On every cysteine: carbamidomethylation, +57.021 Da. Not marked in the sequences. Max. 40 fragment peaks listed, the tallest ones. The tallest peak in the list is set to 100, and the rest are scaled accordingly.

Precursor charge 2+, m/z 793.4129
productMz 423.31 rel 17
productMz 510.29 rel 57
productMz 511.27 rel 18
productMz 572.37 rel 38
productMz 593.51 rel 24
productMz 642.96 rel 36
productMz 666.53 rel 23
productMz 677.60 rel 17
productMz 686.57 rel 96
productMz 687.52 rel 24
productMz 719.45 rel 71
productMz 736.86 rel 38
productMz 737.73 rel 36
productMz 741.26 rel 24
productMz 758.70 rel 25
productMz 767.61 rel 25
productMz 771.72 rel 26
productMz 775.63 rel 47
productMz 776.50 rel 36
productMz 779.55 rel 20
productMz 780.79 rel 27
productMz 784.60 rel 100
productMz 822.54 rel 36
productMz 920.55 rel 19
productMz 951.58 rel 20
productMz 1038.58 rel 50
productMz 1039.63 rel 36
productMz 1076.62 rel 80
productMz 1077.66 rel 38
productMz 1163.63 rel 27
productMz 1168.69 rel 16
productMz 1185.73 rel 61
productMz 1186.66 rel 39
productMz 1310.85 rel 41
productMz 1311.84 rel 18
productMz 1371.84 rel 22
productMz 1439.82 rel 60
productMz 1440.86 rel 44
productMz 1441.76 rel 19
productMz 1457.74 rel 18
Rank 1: ITSVFSERGVSFEK
Estimated probability: 99%
Formula: C71H112N18O23
Theoretical neutral mass: 1584.8148 Da
Mass error: -2.2 ppm
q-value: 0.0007
Source protein: Homoserine dehydrogenase (hom, P19582)
Location: 365-378
Organism: Bacillus subtilis
Measured neutral mass: 1584.811 Da
What each peak is: [(423.31, "y3"), (510.29, "y4"), (511.27, "y4 isotope"), (593.51, "y10^2"), (642.96, "y11^2"), (666.53, "y6"), (677.60, "y12-H2O^2"), (686.57, "y12^2"), (736.86, "y13^2"), (784.60, "p-H2O^2"), (822.54, "y7"), (920.55, "b8"), (951.58, "y8"), (1038.58, "y9"), (1039.63, "y9 isotope"), (1076.62, "b10"), (1077.66, "b10 isotope"), (1163.63, "b11"), (1168.69, "y10-NH3"), (1185.73, "y10"), (1186.66, "y10 isotope"), (1310.85, "b12"), (1311.84, "b12 isotope"), (1371.84, "y12"), (1439.82, "b13"), (1440.86, "b13 isotope")]

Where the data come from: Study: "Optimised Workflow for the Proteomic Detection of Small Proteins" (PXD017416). The sample was obtained from Bacillus subtilis subsp. subtilis str. 168. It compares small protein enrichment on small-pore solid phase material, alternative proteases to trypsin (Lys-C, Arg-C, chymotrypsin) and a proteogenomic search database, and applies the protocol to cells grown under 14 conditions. Sample conditions: strain: 168 trp+; material: cells (intracellular proteins); extract: Lys-C digest; method: LTQ Orbitrap Elite, CID. The protease here was trypsin. Ion dissociation was performed by CID. Fragments were measured at unit resolution, so match them within 0.5 m/z.